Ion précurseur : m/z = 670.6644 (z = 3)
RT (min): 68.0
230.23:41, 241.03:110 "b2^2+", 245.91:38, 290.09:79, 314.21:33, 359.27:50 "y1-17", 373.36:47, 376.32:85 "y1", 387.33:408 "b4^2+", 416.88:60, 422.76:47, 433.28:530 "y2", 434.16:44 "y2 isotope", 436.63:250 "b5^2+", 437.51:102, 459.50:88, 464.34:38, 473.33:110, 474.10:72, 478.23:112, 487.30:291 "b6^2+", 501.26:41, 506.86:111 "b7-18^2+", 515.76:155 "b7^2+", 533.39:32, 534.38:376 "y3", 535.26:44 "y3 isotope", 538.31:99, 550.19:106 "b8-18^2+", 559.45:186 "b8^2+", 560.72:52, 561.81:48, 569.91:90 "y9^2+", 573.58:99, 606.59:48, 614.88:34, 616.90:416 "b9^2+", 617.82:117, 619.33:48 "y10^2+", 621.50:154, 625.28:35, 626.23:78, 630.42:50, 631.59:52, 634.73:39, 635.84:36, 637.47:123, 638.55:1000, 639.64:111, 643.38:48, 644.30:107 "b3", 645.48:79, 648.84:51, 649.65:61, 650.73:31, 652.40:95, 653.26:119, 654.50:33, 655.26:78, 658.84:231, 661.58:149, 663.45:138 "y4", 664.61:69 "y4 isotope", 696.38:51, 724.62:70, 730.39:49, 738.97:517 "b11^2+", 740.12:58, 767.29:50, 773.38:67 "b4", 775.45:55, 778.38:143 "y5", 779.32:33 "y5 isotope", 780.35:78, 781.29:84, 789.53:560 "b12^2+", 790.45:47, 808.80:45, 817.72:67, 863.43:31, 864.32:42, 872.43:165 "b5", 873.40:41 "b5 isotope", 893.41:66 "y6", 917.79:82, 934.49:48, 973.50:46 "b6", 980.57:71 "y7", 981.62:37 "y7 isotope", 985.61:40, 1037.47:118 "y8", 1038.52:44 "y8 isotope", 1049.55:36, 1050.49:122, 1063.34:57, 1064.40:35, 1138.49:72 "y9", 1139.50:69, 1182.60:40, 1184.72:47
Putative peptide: [TMT6plex]-GH[Carbamidomethyl]YEVTGSDDETGK[TMT6plex] - 0.70; or none of these - 0.30
Precursor neutral mass: 2008.971 Da

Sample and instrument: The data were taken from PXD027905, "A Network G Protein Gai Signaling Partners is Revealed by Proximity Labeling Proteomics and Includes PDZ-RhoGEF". In terms of species, the sample is from Homo sapiens. The digestion used trypsin. Tandem mass spectra were obtained on Orbitrap Fusion by means of CID fragmentation. Fragment tolerance: 0.5 m/z.